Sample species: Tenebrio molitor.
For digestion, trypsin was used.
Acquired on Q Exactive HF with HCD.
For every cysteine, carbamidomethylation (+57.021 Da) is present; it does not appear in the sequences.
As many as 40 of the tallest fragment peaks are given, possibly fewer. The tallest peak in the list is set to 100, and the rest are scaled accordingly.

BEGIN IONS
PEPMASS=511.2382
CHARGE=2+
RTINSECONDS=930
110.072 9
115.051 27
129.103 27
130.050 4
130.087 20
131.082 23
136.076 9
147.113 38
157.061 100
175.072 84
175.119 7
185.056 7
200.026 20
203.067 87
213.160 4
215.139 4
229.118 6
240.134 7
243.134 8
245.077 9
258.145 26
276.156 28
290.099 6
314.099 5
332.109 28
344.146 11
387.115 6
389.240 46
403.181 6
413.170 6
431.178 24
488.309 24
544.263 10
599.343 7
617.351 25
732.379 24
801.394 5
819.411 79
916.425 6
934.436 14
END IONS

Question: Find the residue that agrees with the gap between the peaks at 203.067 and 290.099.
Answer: Subtraction gives 87.032, which matches the residue mass of serine (S) (87.032).

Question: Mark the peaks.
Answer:
y1 147.113
y2 276.156
y3 389.240
y4 488.309
y5 617.351
y6 732.379
y7 819.411
y8 934.436
b2 203.067
b3 290.099
y1-H2O 129.103
y1-NH3 130.087
y2-H2O 258.145
y5-H2O 599.343
y7-H2O 801.394
y8-H2O 916.425
b2-H2O 185.056
b4-H2O 387.115
a2 175.072
int(VL) 213.160
int(LE-CO) 215.139
int(EV) 229.118
int(LE) 243.134
int(DE) 245.077
int(SDE-H2O) 314.099
int(SDE) 332.109
int(DEV) 344.146
int(SDEV) 431.178

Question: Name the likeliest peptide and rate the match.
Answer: SDSDEVLEK
Confidence: very strong, 99%
Lower-ranked matches: none

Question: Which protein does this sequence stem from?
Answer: Uncharacterized protein (GEV33_008136, A0A8J6LB50), residues 105 to 113; it is shared, with other genes numbering 2.

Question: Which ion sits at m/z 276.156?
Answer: mz=276.156; ion=y2; description=the last 2 residues (EK), charge 1+

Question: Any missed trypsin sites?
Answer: No site was missed.